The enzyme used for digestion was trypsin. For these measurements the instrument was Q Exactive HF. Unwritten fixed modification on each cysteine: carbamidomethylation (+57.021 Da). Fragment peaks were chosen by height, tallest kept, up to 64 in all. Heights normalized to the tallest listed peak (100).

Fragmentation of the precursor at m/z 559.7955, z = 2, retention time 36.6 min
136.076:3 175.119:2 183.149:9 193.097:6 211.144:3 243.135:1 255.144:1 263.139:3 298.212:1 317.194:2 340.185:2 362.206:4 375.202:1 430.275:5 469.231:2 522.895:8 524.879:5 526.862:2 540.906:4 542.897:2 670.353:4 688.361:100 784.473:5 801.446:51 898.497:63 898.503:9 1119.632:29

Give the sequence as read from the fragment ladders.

Precursor: m/z 559.7955; charge: 2+; neutral mass: 1117.576 Da.

Beginning at water plus a proton (19.018), read the y ions from the C-terminus:
y1 175.119: +156.101 = R
y3 317.194: +142.075 = a mass that would fit A + A
y4 430.275: +113.081 = L/I
y6 688.361: +258.086 = a mass that would fit E + E
y7 801.446: +113.085 = L/I
y8 898.497: +97.051 = P
MH+ minus the last y ion: 220.09 = a gap that could be G + Y

Combined: [220.09 Da]PL[258.086 Da]L[142.075 Da]R. These steps give only the mass of each gap. L is written for L/I.

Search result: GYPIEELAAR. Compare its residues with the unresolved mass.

GY accounts for the 220.09 gap (calc. 220.085).
EE accounts for the 258.086 gap (calc. 258.085).
AA accounts for the 142.075 gap (calc. 142.074).
The whole peptide comes to 1117.577 Da, against 1117.576 measured.

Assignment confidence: high
Fragment assignments:
- 136.076: Y immonium
- 175.119: y1
- 183.149: int. PI-CO
- 193.097: a2
- 211.144: int. PI
- 243.135: int. IE
- 317.194: y3
- 340.185: int. PIE
- 430.275: y4
- 469.231: int. PIEE
- 670.353: y6-H2O
- 688.361: y6
- 801.446: y7
- 898.497: y8